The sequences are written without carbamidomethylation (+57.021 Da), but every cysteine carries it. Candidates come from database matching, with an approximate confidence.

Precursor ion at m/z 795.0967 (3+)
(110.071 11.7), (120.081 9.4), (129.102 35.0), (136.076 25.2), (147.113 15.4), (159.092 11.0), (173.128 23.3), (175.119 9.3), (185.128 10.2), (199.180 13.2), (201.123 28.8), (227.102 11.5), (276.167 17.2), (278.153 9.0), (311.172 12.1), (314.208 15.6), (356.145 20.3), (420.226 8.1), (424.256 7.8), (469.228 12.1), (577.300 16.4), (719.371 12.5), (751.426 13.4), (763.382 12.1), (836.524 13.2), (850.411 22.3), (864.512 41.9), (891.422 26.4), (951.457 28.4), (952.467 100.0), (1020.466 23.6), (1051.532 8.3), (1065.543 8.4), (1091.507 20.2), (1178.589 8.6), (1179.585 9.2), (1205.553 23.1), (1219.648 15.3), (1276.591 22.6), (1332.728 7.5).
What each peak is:
175.119 y1
276.167 y2
952.467 y8
1051.532 y9
751.426 b7
864.512 b8
1219.648 b11
1332.728 b12
356.145 int(PEE)
469.228 int(IPEE)
136.076 Y immonium
Peptide matches:
* GRPVPMLIPEELVPTYSLDTR	probable
Calculated mass: 2382.2617 Da
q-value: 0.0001
Organism: Bos taurus
Neutral mass: 2382.268 Da

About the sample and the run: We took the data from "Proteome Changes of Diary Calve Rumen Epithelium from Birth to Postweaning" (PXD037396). The sample was obtained from Bos taurus. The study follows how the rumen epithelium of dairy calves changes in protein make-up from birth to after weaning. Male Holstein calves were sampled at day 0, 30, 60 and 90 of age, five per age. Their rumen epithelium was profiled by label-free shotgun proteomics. Sample conditions: strain: Holstein; material: rumen epithelium. The protease used was trypsin. How were the spectra acquired? On Q Exactive HF, using HCD.